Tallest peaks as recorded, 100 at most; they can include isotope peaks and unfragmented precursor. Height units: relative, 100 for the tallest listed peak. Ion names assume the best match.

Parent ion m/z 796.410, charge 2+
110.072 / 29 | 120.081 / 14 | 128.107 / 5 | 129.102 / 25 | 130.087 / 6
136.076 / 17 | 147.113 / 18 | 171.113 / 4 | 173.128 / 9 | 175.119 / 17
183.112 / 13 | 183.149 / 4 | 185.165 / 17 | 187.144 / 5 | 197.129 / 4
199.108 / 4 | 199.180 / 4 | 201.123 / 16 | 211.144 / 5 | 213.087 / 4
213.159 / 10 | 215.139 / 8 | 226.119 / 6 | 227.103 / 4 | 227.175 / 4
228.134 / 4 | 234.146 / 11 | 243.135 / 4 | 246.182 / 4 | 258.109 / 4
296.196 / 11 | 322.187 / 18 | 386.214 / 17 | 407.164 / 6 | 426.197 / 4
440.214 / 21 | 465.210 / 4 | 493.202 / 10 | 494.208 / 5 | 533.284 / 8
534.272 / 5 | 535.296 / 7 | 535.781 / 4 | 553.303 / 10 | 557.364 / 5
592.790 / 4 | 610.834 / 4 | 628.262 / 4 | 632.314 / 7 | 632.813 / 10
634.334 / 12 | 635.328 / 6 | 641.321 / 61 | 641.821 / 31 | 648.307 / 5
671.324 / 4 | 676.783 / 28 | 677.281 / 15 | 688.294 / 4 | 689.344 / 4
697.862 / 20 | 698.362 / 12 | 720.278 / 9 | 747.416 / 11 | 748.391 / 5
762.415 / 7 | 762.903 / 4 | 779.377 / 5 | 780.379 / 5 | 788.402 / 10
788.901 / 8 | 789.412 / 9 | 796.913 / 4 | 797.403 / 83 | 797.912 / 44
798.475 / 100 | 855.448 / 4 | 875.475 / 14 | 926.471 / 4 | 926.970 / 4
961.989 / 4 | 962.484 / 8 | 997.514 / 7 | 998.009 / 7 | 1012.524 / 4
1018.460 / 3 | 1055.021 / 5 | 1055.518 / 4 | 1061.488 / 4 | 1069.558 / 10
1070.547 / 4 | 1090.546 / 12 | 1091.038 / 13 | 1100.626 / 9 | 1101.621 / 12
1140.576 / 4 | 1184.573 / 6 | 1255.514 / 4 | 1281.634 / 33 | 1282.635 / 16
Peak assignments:
y1	147.113
y2	234.146
y5	557.364
b2	227.103
b4	493.202
y1-H2O	129.102
y1-NH3	130.087
b12-NH3^2	671.324
a2	199.108
a4	465.210
imm H	110.072
imm F	120.081
b4 M+1	494.208
Sequences that fit:
- [+26.0157]-EAEHPFNPSPLLSK (prob. 35%)
Observed mass: 1590.805 Da

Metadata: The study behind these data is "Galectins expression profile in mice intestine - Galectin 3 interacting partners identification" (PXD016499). The sample analysed here came from Mus musculus. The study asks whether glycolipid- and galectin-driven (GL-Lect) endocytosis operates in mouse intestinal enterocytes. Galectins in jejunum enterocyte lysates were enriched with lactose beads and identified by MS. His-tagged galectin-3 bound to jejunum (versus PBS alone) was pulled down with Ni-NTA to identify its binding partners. Conditions of this sample: strain: C57BL/6; material: jejunum enterocytes. The protein sample was treated with trypsin for digestion. Fragmentation used: HCD.